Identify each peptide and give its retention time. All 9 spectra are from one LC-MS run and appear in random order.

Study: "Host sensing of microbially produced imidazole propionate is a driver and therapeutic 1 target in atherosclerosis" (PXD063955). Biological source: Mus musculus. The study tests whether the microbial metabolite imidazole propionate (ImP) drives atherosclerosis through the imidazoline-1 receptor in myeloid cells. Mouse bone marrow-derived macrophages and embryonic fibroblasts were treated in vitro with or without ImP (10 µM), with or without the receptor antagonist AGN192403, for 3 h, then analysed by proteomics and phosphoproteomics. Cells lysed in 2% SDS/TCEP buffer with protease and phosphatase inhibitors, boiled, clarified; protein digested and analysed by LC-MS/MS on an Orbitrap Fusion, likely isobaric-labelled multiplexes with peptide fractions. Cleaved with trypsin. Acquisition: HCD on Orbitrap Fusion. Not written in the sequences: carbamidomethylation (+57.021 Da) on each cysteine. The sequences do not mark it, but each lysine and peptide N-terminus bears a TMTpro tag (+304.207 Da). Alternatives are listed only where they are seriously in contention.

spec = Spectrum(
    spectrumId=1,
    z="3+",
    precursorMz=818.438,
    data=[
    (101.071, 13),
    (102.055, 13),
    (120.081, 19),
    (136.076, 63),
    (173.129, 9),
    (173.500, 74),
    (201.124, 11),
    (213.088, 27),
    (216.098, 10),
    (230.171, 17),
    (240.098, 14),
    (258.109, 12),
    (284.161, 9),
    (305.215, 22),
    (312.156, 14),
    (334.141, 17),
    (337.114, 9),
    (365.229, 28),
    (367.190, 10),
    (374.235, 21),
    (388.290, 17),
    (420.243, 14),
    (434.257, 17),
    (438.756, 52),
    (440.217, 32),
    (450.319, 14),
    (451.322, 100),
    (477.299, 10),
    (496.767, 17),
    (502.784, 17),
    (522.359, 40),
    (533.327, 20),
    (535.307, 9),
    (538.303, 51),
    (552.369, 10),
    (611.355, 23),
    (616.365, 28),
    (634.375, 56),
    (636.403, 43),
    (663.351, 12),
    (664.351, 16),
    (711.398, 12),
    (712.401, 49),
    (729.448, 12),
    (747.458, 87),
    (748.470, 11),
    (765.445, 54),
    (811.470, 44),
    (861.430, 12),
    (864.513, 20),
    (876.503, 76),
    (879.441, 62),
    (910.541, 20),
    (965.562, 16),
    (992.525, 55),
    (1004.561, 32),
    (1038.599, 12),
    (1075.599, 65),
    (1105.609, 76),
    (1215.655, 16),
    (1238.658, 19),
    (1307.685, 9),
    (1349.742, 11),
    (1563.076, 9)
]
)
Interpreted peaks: 101.071 (Imm-Q); 102.055 (Imm-E); 136.076 (Imm-Y); 173.129 (internal TV-CO); 201.124 (internal TV); 240.098 (internal EQ-H2O); 258.109 (internal EQ); 305.215 (tag ion); 420.243 (b1); 451.322 (y1); 522.359 (y2); 533.327 (b2); 616.365 (b3-H2O); 634.375 (b3); 636.403 (y3); 729.448 (b4-H2O); 747.458 (b4); 765.445 (y4); 864.513 (y5); 876.503 (b5); 965.562 (y6); 1004.561 (b6); 1075.599 (b7); 1215.655 (y8); 1238.658 (b8); 1307.685 (b9-H2O)
Best candidate: DLTLEQAYSYTVENAK [99%]
Likely also present: ETESQLLPDVGAVVTCK [z=3] - 535.307 (b2); 611.355 (y2); 664.351 (b3); 712.401 (y3); 811.470 (y4); 879.441 (b5); 910.541 (y5); 992.525 (b6); 1038.599 (y7); 1105.609 (b7); 1349.742 (y10)
tR = 227.7 min

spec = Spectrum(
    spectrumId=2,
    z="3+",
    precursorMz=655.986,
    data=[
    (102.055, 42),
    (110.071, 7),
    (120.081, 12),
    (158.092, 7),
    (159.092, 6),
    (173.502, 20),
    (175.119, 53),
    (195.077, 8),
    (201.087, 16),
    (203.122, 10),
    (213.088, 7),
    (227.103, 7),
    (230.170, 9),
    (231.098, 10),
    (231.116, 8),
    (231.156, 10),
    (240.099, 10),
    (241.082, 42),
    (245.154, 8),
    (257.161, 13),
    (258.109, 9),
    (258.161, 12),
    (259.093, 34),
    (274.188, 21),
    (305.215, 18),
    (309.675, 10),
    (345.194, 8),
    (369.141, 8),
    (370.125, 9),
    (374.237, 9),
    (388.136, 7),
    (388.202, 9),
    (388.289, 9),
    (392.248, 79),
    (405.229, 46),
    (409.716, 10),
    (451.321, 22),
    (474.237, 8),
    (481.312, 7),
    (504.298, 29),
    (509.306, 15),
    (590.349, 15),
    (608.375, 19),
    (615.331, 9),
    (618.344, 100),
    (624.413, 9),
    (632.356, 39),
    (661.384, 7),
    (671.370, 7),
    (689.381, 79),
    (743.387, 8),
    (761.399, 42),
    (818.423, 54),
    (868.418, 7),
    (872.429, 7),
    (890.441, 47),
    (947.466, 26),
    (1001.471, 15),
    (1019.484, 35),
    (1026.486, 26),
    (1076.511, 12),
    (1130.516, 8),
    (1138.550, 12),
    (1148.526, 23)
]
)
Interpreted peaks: 102.055 (Imm-E); 158.092 (y1-NH3); 175.119 (y1); 201.087 (internal EA); 203.122 (internal VM-CO); 227.103 (internal PE); 231.098 (internal EE-CO); 231.116 (internal VM); 240.099 (internal EQ-H2O); 241.082 (internal EE-H2O); 257.161 (y2-NH3); 258.109 (internal EQ); 259.093 (internal EE); 274.188 (y2); 305.215 (tag ion); 370.125 (internal EEE-H2O); 388.136 (internal EEE); 388.202 (y3-NH3); 392.248 (b1); 405.229 (y3); 504.298 (y4); 590.349 (a3); 615.331 (y5-NH3); 618.344 (b3); 632.356 (y5); 661.384 (a4); 671.370 (b4-H2O); 689.381 (b4); 743.387 (y6-H2O); 761.399 (y6); 818.423 (b5); 872.429 (y7-H2O); 890.441 (y7); 947.466 (b6); 1001.471 (y8-H2O); 1019.484 (y8); 1076.511 (b7); 1130.516 (y9-H2O); 1148.526 (y9)
Best candidate: SPEAEEEEEQVMVR [99%]
tR = 82.1 min

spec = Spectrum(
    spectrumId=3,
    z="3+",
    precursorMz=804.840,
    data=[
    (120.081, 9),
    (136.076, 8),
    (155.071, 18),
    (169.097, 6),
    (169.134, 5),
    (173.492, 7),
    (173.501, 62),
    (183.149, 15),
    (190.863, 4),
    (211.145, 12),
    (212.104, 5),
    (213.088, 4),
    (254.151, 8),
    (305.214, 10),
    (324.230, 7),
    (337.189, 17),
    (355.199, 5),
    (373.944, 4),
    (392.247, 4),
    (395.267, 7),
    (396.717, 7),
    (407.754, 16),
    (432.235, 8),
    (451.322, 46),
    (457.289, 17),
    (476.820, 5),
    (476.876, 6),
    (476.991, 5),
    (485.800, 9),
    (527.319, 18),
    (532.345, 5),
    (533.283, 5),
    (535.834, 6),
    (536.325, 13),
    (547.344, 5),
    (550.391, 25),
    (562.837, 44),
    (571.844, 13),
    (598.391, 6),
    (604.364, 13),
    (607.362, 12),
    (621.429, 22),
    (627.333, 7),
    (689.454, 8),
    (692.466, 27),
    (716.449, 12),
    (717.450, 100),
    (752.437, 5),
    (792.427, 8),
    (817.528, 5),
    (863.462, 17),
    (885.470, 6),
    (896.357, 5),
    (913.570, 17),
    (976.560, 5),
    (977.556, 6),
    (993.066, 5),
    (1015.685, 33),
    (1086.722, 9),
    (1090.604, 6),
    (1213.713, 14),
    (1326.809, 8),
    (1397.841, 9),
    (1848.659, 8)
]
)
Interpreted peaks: 254.151 (internal PVG); 305.214 (tag ion); 324.230 (internal PII); 355.199 (internal PVGT); 395.267 (internal IAPI); 451.322 (y1); 547.344 (b2); 550.391 (y2); 604.364 (b3); 621.429 (y3); 689.454 (a4); 692.466 (y4); 717.450 (b4); 913.570 (b6); 1015.685 (y7); 1086.722 (y8); 1213.713 (b10); 1326.809 (b11); 1397.841 (b12)
Best candidate: ELGLPVGTAAIAPIIAAVK [99%]
tR = 330.3 min

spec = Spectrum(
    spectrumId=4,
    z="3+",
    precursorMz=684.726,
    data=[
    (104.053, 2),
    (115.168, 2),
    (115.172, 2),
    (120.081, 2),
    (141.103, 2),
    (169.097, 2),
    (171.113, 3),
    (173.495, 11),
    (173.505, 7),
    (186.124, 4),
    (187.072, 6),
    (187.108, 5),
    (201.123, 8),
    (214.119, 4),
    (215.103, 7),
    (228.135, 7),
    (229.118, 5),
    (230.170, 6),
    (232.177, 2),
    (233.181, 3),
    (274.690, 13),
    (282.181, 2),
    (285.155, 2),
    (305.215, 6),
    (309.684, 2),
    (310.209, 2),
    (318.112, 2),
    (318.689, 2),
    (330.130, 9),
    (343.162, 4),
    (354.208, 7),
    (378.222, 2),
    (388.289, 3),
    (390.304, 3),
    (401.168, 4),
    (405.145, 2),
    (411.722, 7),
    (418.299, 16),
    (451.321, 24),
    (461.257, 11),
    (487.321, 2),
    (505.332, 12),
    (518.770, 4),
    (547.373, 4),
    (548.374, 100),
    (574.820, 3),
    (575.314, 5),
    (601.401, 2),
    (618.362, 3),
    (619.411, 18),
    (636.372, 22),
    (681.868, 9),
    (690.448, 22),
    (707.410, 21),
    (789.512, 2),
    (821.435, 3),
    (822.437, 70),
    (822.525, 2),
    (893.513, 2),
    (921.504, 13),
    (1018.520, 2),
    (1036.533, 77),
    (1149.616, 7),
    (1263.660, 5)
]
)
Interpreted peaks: 104.053 (Imm-M); 141.103 (internal AP-CO); 169.097 (internal AP); 171.113 (internal VA); 186.124 (internal NV-CO); 187.072 (internal AD); 187.108 (internal DV-CO); 201.123 (internal DL-CO); 214.119 (internal NV); 215.103 (internal DV); 228.135 (internal LN); 229.118 (internal DL); 274.690 (y2²⁺); 285.155 (internal NVA); 305.215 (tag ion); 310.209 (y3²⁺); 318.112 (internal MAD); 330.130 (internal DVD); 343.162 (internal DLN); 390.304 (a1); 401.168 (internal ADVD); 405.145 (internal SMAD); 418.299 (b1); 451.321 (y1); 487.321 (b2-H2O); 505.332 (b2); 548.374 (y2); 601.401 (y3-H2O); 618.362 (b3-H2O); 619.411 (y3); 636.372 (b3); 690.448 (y4); 707.410 (b4); 789.512 (y5); 822.437 (b5); 893.513 (a6); 921.504 (b6); 1018.520 (b7-H2O); 1036.533 (b7); 1149.616 (b8); 1263.660 (b9)
Best candidate: ISMADVDLNVAAPK [99%]
tR = 221.5 min

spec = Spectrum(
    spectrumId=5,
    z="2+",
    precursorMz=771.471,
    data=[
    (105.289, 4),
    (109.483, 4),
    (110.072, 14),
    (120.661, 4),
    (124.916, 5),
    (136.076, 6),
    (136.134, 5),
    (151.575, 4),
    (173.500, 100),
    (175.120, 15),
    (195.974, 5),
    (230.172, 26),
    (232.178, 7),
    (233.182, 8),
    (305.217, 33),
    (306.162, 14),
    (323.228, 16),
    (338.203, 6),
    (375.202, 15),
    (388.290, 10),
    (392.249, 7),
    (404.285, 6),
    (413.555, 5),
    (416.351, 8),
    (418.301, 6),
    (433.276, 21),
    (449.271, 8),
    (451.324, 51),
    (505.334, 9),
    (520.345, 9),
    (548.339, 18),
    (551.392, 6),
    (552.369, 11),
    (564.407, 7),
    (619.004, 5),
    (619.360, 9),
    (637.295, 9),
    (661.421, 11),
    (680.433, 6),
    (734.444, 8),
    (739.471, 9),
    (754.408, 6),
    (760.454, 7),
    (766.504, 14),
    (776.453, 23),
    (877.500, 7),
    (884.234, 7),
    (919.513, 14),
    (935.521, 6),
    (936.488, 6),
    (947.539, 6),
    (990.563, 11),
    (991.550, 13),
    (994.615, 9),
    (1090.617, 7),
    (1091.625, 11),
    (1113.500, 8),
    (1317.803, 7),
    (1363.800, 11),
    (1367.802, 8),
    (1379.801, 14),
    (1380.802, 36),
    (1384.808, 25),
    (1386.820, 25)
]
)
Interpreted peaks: 305.217 (tag ion); 392.249 (b1); 449.271 (b2); 451.324 (y1); 520.345 (a3); 548.339 (b3); 552.369 (y2); 661.421 (b4); 766.504 (y4); 776.453 (b5); 877.500 (b6); 994.615 (y6); 1091.625 (b8)
Best candidate: SGVLDTLTK [99%]
tR = 140.5 min

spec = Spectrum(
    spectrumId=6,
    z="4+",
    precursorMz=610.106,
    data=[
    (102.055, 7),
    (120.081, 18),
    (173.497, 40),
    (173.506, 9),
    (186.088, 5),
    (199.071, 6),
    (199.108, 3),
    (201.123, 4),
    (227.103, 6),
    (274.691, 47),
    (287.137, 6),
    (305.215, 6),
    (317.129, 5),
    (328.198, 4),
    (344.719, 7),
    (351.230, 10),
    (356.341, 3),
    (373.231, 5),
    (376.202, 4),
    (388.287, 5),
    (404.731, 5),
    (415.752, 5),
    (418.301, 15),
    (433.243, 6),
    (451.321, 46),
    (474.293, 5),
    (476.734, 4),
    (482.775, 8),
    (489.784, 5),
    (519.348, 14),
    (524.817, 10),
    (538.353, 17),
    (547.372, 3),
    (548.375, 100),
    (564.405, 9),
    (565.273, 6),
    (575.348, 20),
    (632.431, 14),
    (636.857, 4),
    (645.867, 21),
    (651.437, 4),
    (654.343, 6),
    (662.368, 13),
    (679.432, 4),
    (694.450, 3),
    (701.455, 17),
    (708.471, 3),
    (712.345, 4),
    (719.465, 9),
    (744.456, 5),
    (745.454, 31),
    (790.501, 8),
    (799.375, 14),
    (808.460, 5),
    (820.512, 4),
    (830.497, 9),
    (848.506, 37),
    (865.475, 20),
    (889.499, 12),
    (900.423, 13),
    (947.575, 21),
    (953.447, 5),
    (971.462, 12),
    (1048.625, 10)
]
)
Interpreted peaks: 102.055 (Imm-E); 186.088 (internal GQ); 201.123 (internal LS); 274.691 (y2²⁺); 287.137 (internal TGQ); 305.215 (tag ion); 317.129 (internal CVG); 351.230 (y4-NH3²⁺); 418.301 (b1); 451.321 (y1); 519.348 (b2); 548.375 (y2); 632.431 (b3); 701.455 (b4-H2O); 719.465 (b4); 820.512 (a5); 830.497 (b5-H2O); 848.506 (b5); 947.575 (b6); 1048.625 (b7)
Best candidate: LTLSEVTGQGLCVGAVPK [99%]
Likely also present: VGNLGLATSFFNER [z=3] - 565.273 (y4); 575.348 (b3); 712.345 (y5); 745.454 (b5); 799.375 (y6); 900.423 (y7); 971.462 (y8)
tR = 246.9 min

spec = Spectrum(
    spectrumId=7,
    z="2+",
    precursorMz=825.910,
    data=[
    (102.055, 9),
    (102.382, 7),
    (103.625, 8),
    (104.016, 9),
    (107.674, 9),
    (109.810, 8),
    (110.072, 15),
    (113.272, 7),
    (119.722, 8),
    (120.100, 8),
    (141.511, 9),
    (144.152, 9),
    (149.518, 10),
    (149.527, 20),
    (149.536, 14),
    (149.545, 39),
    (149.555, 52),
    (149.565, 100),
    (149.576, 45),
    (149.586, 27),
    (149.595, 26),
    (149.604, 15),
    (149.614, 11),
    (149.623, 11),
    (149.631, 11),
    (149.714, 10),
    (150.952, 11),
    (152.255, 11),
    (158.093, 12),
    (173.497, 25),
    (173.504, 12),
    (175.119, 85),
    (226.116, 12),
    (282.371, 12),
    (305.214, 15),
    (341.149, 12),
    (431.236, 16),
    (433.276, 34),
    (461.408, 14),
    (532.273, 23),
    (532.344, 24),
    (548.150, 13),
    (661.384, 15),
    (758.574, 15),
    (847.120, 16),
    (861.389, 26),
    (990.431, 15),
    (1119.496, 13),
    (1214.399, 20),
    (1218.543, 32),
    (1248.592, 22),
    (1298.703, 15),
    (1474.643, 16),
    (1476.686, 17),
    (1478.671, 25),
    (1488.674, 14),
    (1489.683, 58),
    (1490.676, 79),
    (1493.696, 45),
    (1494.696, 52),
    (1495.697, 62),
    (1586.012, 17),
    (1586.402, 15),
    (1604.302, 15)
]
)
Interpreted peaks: 102.055 (Imm-E); 158.093 (y1-NH3); 175.119 (y1); 305.214 (tag ion); 433.276 (b1); 532.273 (y4); 532.344 (b2); 661.384 (b3); 861.389 (y7); 990.431 (y8); 1119.496 (y9); 1218.543 (y10); 1248.592 (b8); 1476.686 (b10)
Best candidate: QVEEAEEEIDR [99%]
tR = 76.3 min

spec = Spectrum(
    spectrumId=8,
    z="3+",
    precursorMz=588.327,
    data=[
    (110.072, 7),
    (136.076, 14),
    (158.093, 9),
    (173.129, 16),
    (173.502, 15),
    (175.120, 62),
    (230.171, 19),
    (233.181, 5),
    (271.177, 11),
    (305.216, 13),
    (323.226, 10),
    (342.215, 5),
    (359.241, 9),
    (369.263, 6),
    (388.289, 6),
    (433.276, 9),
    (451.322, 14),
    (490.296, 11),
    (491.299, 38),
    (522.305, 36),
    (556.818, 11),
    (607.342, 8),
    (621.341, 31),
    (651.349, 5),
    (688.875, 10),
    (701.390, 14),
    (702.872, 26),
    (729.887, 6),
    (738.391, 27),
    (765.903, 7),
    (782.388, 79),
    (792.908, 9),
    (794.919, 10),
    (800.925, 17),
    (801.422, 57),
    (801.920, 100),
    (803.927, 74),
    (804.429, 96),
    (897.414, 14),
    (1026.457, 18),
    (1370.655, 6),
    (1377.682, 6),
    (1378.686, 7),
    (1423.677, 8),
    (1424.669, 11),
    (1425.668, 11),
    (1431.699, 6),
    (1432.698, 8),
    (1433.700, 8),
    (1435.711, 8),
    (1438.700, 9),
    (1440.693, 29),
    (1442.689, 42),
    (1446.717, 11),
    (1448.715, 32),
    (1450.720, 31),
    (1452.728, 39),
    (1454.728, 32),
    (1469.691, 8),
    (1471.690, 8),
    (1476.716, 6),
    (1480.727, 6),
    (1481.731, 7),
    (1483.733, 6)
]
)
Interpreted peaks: 136.076 (Imm-Y); 158.093 (y1-NH3); 175.120 (y1); 271.177 (y2-NH3); 305.216 (tag ion); 342.215 (y3-NH3); 359.241 (y3); 369.263 (b1²⁺); 491.299 (b3²⁺); 522.305 (y4); 556.818 (b4²⁺); 621.341 (b5²⁺); 651.349 (y5); 702.872 (b6²⁺); 738.391 (b7²⁺); 782.388 (y6); 897.414 (y7); 1026.457 (y8)
Best candidate: KEDMEYALR [99%]
tR = 81.4 min

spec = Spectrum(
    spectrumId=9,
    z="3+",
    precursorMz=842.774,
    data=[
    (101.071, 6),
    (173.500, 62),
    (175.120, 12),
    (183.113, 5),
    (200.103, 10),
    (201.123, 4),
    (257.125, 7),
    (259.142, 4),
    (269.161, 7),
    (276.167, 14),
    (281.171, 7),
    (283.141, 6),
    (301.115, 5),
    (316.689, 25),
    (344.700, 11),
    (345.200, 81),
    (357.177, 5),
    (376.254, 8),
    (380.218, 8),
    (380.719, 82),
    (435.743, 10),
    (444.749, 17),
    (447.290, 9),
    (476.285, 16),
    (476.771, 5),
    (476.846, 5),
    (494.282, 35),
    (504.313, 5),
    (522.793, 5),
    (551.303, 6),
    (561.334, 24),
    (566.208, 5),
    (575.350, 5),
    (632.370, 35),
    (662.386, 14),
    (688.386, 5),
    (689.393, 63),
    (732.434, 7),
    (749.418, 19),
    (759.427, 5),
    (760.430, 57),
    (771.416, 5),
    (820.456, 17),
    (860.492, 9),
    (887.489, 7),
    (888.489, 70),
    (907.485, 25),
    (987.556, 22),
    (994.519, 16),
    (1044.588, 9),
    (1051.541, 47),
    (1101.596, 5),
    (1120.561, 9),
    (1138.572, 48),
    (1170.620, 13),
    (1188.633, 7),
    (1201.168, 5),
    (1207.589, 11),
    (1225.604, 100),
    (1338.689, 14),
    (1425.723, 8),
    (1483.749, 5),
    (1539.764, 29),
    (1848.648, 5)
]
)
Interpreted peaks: 101.071 (Imm-Q); 175.120 (y1); 183.113 (internal SI-H2O); 200.103 (internal AQ); 201.123 (internal SI); 257.125 (internal GAQ); 259.142 (y2-NH3); 276.167 (y2); 376.254 (b1); 447.290 (b2); 476.285 (y4); 504.313 (b3); 561.334 (b4); 575.350 (y5); 632.370 (b5); 662.386 (y6); 689.393 (b6); 732.434 (a7); 749.418 (y7); 760.430 (b7); 820.456 (y8); 860.492 (a8); 888.489 (b8); 907.485 (y9); 987.556 (b9); 994.519 (y10); 1044.588 (b10); 1051.541 (y11); 1101.596 (b11); 1120.561 (y12-H2O); 1138.572 (y12); 1170.620 (b12-H2O); 1188.633 (b12); 1207.589 (y13-H2O); 1225.604 (y13); 1338.689 (y14); 1425.723 (y15); 1539.764 (y17)
Best candidate: AAGGAGAQVGGSISSGSSASSVTVTR [99%]
tR = 76.1 min